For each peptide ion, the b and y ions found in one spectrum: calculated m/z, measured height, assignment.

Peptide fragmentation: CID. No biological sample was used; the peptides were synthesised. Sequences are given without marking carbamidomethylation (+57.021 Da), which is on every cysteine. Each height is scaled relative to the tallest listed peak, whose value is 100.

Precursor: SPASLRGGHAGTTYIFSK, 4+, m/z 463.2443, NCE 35
[147.113,1%] (y1)
[185.092,8%] (b2)
[191.110,1%] (y3++)
[234.145,3%] (y2)
[247.652,3%] (y4++)
[256.129,2%] (b3)
[288.488,3%] (b9+++)
[306.677,1%] (b6++)
[312.167,2%] (b10+++)
[329.184,4%] (y5++)
[331.174,6%] (b11+++)
[335.188,1%] (b7++)
[343.161,2%] (b4)
[363.698,2%] (b8++)
[364.856,3%] (b12+++)
[375.529,3%] (y10+++)
[379.708,3%] (y6++)
[381.213,21%] (y3)
[394.536,1%] (y11+++)
[398.539,5%] (b13+++)
[413.544,1%] (y12+++)
[430.232,3%] (y7++)
[432.228,18%] (b9++)
[456.245,3%] (b5)
[494.261,15%] (y9++)
[494.297,15%] (y4)
[496.257,5%] (b11++)
[532.283,13%] (y15+++)
[539.611,2%] (b16+++)
[546.781,15%] (b12++)
[555.962,100%] (y16+++)
[562.790,1%] (y10++)
[588.313,33%] (y17+++)
[597.305,12%] (b13++)
[612.346,1%] (b6)
[619.812,1%] (y12++)
[657.361,9%] (y5)
[678.836,15%] (b14++)
[726.389,2%] (b8)
[735.378,4%] (b15++)
[754.404,1%] (y14++)
[758.408,4%] (y6)
[797.920,1%] (y15++)
[808.913,1%] (b16++)
[833.439,1%] (y16++)
[859.456,2%] (y7)
[916.477,1%] (y8)
[934.485,1%] (b10)
[987.515,1%] (y9)

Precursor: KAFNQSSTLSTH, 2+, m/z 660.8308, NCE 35
[200.139,2%] (b2)
[257.124,19%] (y2)
[323.164,1%] (y6++)
[344.156,36%] (y3)
[347.208,8%] (b3)
[382.190,1%] (b7++)
[430.709,1%] (y8++)
[432.714,1%] (b8++)
[457.241,19%] (y4)
[461.251,8%] (b4)
[487.731,3%] (y9++)
[489.256,3%] (b9++)
[558.288,16%] (y5)
[561.265,9%] (y10++)
[583.296,3%] (b11++)
[589.309,10%] (b5)
[596.783,9%] (y11++)
[645.320,30%] (y6)
[676.341,7%] (b6)
[732.352,59%] (y7)
[763.373,10%] (b7)
[860.411,13%] (y8)
[864.421,19%] (b8)
[974.454,34%] (y9)
[977.505,67%] (b9)
[1064.537,37%] (b10)
[1121.522,44%] (y10)
[1165.585,100%] (b11)
[1192.559,49%] (y11)

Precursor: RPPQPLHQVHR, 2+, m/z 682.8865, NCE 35
[254.161,4%] (b2)
[312.178,8%] (y2)
[338.686,2%] (y5++)
[351.214,3%] (b3)
[395.228,1%] (y6++)
[411.246,5%] (y3)
[413.738,2%] (b7++)
[443.754,3%] (y7++)
[477.767,8%] (b8++)
[479.272,14%] (b4)
[507.783,2%] (y8++)
[527.301,20%] (b9++)
[539.305,14%] (y4)
[556.310,14%] (y9++)
[576.325,3%] (b5)
[595.831,29%] (b10++)
[604.836,95%] (y10++)
[676.364,15%] (y5)
[689.409,6%] (b6)
[789.448,2%] (y6)
[826.468,22%] (b7)
[886.501,35%] (y7)
[954.527,23%] (b8)
[1014.559,11%] (y8)
[1053.595,49%] (b9)
[1111.612,27%] (y9)
[1190.654,100%] (b10)
[1208.665,63%] (y10)

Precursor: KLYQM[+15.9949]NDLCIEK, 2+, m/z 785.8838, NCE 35
[242.186,4%] (b2)
[276.155,13%] (y2)
[389.194,16%] (y6++)
[389.239,16%] (y3)
[397.697,1%] (b6++)
[405.250,10%] (b3)
[446.216,1%] (y7++)
[455.210,3%] (b7++)
[511.752,2%] (b8++)
[533.308,5%] (b4)
[549.270,30%] (y4)
[583.763,10%] (y9++)
[648.310,5%] (b10++)
[662.354,100%] (y5)
[665.294,14%] (y10++)
[680.344,4%] (b5)
[712.831,3%] (b11++)
[721.836,15%] (y11++)
[777.381,43%] (y6)
[794.387,2%] (b6)
[891.424,33%] (y7)
[909.413,73%] (b7)
[1022.498,26%] (b8)
[1038.459,37%] (y8)
[1166.518,19%] (y9)
[1182.528,25%] (b9)
[1295.612,33%] (b10)
[1329.581,37%] (y10)
[1424.655,31%] (b11)
[1442.665,20%] (y11)

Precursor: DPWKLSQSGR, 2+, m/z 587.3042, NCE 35
[175.119,1%] (y1)
[213.087,1%] (b2)
[232.140,1%] (y2)
[319.172,1%] (y3)
[324.177,1%] (y6++)
[364.192,1%] (b6++)
[388.225,2%] (y7++)
[399.166,3%] (b3)
[428.222,1%] (b7++)
[447.231,1%] (y4)
[481.264,11%] (y8++)
[500.248,1%] (b9++)
[527.261,2%] (b4)
[529.791,100%] (y9++)
[534.263,9%] (y5)
[640.345,2%] (b5)
[647.347,14%] (y6)
[727.377,1%] (b6)
[775.442,8%] (y7)
[855.436,1%] (b7)
[942.468,1%] (b8)
[961.521,1%] (y8)
[999.489,1%] (b9)

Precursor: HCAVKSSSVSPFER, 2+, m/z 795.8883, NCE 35
[298.097,31%] (b2)
[304.162,3%] (y2)
[369.134,14%] (b3)
[411.211,1%] (y7++)
[429.200,1%] (b8++)
[451.230,2%] (y3)
[454.727,3%] (y8++)
[468.202,45%] (b4)
[498.243,3%] (y9++)
[522.251,2%] (b10++)
[548.283,24%] (y4)
[562.291,5%] (y10++)
[596.297,16%] (b5)
[611.825,5%] (y11++)
[635.315,30%] (y5)
[644.311,2%] (b12++)
[647.344,17%] (y12++)
[683.329,3%] (b6)
[727.359,100%] (y13++)
[734.383,19%] (y6)
[770.361,6%] (b7)
[821.415,18%] (y7)
[857.393,2%] (b8)
[908.447,36%] (y8)
[956.462,18%] (b9)
[995.479,88%] (y9)
[1043.494,14%] (b10)
[1123.574,78%] (y10)
[1140.547,1%] (b11)
[1222.643,32%] (y11)
[1287.615,3%] (b12)
[1293.680,60%] (y12)
[1416.658,17%] (b13)
[1453.710,7%] (y13)

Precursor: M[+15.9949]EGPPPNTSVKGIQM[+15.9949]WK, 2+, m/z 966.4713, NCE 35
[277.085,1%] (b2)
[333.192,3%] (y2)
[334.107,2%] (b3)
[431.159,1%] (b4)
[480.228,7%] (y3)
[503.281,1%] (y8++)
[528.212,3%] (b5)
[606.290,1%] (b12++)
[608.286,8%] (y4)
[654.342,1%] (y11++)
[702.869,3%] (y12++)
[721.370,4%] (y5)
[739.308,5%] (b7)
[751.395,10%] (y13++)
[778.392,25%] (y6)
[799.922,61%] (y14++)
[800.379,61%] (b15++)
[828.432,100%] (y15++)
[840.356,2%] (b8)
[892.954,9%] (y16++)
[906.487,16%] (y7)
[927.388,9%] (b9)
[1005.555,6%] (y8)
[1026.456,5%] (b10)
[1092.587,7%] (y9)
[1154.551,8%] (b11)
[1193.635,10%] (y10)
[1211.573,2%] (b12)
[1307.678,3%] (y11)
[1324.657,17%] (b13)
[1404.730,9%] (y12)
[1452.715,8%] (b14)
[1501.783,14%] (y13)
[1598.836,4%] (y14)
[1599.750,7%] (b15)
[1655.857,1%] (y15)
[1785.830,1%] (b16)

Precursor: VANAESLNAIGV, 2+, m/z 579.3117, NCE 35
[171.113,1%] (b2)
[175.108,17%] (y2)
[285.156,2%] (b3)
[288.192,9%] (y3)
[356.193,3%] (b4)
[359.229,7%] (y4)
[473.272,25%] (y5)
[485.235,25%] (b5)
[572.267,4%] (b6)
[586.356,4%] (y6)
[673.388,26%] (y7)
[685.352,15%] (b7)
[799.394,11%] (b8)
[802.430,5%] (y8)
[870.432,37%] (b9)
[873.468,3%] (y9)
[983.516,100%] (b10)
[987.511,1%] (y10)
[1040.537,17%] (b11)
[1058.548,1%] (y11)

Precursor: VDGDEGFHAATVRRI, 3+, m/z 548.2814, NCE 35
[215.103,5%] (b2)
[272.124,1%] (b3)
[272.190,1%] (y4++)
[288.203,1%] (y2)
[322.714,1%] (y5++)
[358.232,1%] (y6++)
[387.151,2%] (b4)
[393.751,2%] (y7++)
[429.175,1%] (b8++)
[444.304,1%] (y3)
[462.280,8%] (y8++)
[500.212,1%] (b10++)
[535.815,5%] (y9++)
[564.325,17%] (y10++)
[573.215,1%] (b6)
[600.270,1%] (b12++)
[628.847,31%] (y11++)
[644.420,1%] (y5)
[678.321,1%] (b13++)
[686.360,7%] (y12++)
[714.871,100%] (y13++)
[715.457,100%] (y6)
[720.284,1%] (b7)
[756.371,1%] (b14++)
[772.384,61%] (y14++)
[786.494,1%] (y7)
[857.342,1%] (b8)
[928.380,1%] (b9)
[999.417,1%] (b10)
[1127.643,1%] (y10)

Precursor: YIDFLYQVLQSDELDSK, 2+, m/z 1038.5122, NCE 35
[349.172,11%] (y3)
[392.182,8%] (b3)
[461.212,1%] (y8++)
[462.256,11%] (y4)
[539.250,17%] (b4)
[567.288,1%] (y10++)
[591.298,16%] (y5)
[652.334,23%] (b5)
[706.325,30%] (y6)
[712.849,1%] (y12++)
[769.391,3%] (y13++)
[793.357,100%] (y7)
[815.397,23%] (b6)
[842.925,1%] (y14++)
[900.439,5%] (y15++)
[921.416,67%] (y8)
[943.456,22%] (b7)
[956.981,1%] (y16++)
[1042.524,11%] (b8)
[1133.568,48%] (y10)
[1155.609,45%] (b9)
[1261.627,45%] (y11)
[1283.667,30%] (b10)
[1370.699,14%] (b11)
[1424.690,58%] (y12)
[1485.726,5%] (b12)
[1537.774,12%] (y13)
[1614.769,8%] (b13)
[1684.843,4%] (y14)
[1727.853,11%] (b14)
[1799.870,4%] (y15)
[1842.880,8%] (b15)
[1912.954,1%] (y16)
[1929.912,2%] (b16)

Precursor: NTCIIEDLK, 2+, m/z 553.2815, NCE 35
[216.098,17%] (b2)
[260.197,18%] (y2)
[309.179,1%] (y5++)
[375.224,12%] (y3)
[376.129,17%] (b3)
[445.736,13%] (y7++)
[489.213,17%] (b4)
[496.260,30%] (y8++)
[504.266,27%] (y4)
[602.297,12%] (b5)
[617.350,42%] (y5)
[730.435,31%] (y6)
[731.339,19%] (b6)
[846.366,14%] (b7)
[890.465,100%] (y7)
[959.450,10%] (b8)
[991.513,1%] (y8)

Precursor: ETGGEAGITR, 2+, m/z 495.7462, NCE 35
[175.119,15%] (y1)
[231.098,2%] (b2)
[259.158,2%] (y5++)
[276.167,44%] (y2)
[288.119,2%] (b3)
[323.680,16%] (y6++)
[345.140,3%] (b4)
[352.190,3%] (y7++)
[380.701,8%] (y8++)
[389.251,9%] (y3)
[431.225,3%] (y9++)
[446.272,62%] (y4)
[474.183,100%] (b5)
[517.309,51%] (y5)
[545.220,3%] (b6)
[602.242,3%] (b7)
[646.352,10%] (y6)
[703.373,4%] (y7)
[715.326,2%] (b8)
[760.395,10%] (y8)
[816.373,2%] (b9)
[861.442,1%] (y9)

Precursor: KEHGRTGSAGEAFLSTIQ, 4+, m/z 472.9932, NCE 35
[129.576,1%] (b2++)
[147.076,18%] (y1)
[198.106,1%] (b3++)
[203.447,1%] (b5+++)
[237.130,1%] (b6+++)
[256.137,1%] (b7+++)
[258.145,1%] (b2)
[260.160,3%] (y2)
[285.147,2%] (b8+++)
[327.834,1%] (b10+++)
[355.191,12%] (b6++)
[361.208,4%] (y3)
[370.848,8%] (b11+++)
[394.527,44%] (b12+++)
[427.217,6%] (b8++)
[443.550,50%] (b13+++)
[448.240,37%] (y4)
[462.736,3%] (b9++)
[481.244,52%] (b14+++)
[491.247,2%] (b10++)
[510.255,17%] (b15+++)
[543.938,14%] (b16+++)
[555.768,18%] (b11++)
[561.324,35%] (y5)
[591.286,67%] (b12++)
[664.821,100%] (b13++)
[708.393,9%] (y6)
[709.374,5%] (b6)
[719.370,1%] (y14++)
[721.363,5%] (b14++)
[747.881,1%] (y15++)
[764.879,1%] (b15++)
[766.395,1%] (b7)
[779.430,1%] (y7)
[815.403,21%] (b16++)
[816.410,7%] (y16++)
[853.427,1%] (b8)
[880.932,1%] (y17++)
[908.472,1%] (y8)
[965.494,1%] (y9)
[1036.531,1%] (y10)

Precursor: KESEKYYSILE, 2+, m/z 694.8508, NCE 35
[258.145,3%] (b2)
[261.145,25%] (y2)
[345.177,3%] (b3)
[374.229,2%] (y3)
[383.193,1%] (b6++)
[458.245,2%] (y7++)
[461.261,4%] (y4)
[464.724,2%] (b7++)
[474.219,10%] (b4)
[508.240,5%] (b8++)
[564.782,39%] (b9++)
[566.282,2%] (y9++)
[602.314,18%] (b5)
[621.324,100%] (b10++)
[624.324,5%] (y5)
[630.803,7%] (y10++)
[765.378,15%] (b6)
[787.387,5%] (y6)
[915.482,10%] (y7)
[928.441,29%] (b7)
[1015.473,14%] (b8)
[1044.525,4%] (y8)
[1128.557,66%] (b9)
[1131.557,20%] (y9)
[1241.641,7%] (b10)
[1260.599,28%] (y10)